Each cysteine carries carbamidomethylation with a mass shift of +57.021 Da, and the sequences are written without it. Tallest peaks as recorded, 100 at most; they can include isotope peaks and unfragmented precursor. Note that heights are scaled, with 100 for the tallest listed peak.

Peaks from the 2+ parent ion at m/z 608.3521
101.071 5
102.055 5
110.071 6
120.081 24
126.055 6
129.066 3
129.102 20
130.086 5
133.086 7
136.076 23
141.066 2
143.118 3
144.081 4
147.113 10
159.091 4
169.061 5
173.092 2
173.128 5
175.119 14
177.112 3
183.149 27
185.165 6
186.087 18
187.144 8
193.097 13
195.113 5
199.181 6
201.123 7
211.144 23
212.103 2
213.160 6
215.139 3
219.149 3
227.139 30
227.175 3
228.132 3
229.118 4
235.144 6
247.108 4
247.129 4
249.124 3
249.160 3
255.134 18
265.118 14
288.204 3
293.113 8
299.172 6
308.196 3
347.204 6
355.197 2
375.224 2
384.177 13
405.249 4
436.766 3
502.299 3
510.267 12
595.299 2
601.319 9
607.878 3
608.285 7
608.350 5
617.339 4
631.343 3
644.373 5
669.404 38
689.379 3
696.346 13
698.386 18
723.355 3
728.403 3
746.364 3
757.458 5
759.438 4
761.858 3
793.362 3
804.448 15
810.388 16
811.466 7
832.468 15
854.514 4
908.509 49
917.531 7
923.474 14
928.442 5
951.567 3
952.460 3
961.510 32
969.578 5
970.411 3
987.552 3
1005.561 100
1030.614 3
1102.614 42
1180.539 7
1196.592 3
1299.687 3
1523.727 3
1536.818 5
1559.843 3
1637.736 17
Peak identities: 247.129 = y2 +LD; 375.224 = y3 +K; 601.319 = y5 +PE; 908.509 = y8 +PPL; 1005.561 = y9 +P; 1102.614 = y10 +P; 211.144 = b2 +LP; 308.196 = b3 +P; 405.249 = b4 +P; 502.299 = b5 +P; 969.578 = b9; 229.118 = y2-H2O; 987.552 = y9-H2O; 951.567 = b9-H2O; 183.149 = a2; 608.350 = precursor^2; 355.197 = internal PEK; 631.343 = internal PPPLPE; 102.055 = imm(E)
Call: LPPPPLPEKLD (prob. 99%)
Molecular formula: C58H94N12O16
Calculated monoisotopic mass: 1214.6911 Da
Precursor error: -1.2 ppm
Matched intensity: 31%
Bond coverage: 8 of 10
Neutral mass: 1214.690 Da
Peptide ends: one end was not made by the enzyme
Order not shown by the fragments: P7-E8, L10-D11

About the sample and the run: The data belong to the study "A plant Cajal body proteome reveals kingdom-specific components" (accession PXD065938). Sample from Nicotiana benthamiana. Conditions of this sample: material: leaf nuclear fractions and isolated Cajal bodies; extract: fluorescence-activated sorted nuclei and particles, crosslink reversed; method: label-free, Orbitrap Exploris 480, top20 HCD; pooled peak list. The proteins underwent trypsin digestion. Charge deconvolution was applied to those fragments whose charge was readable.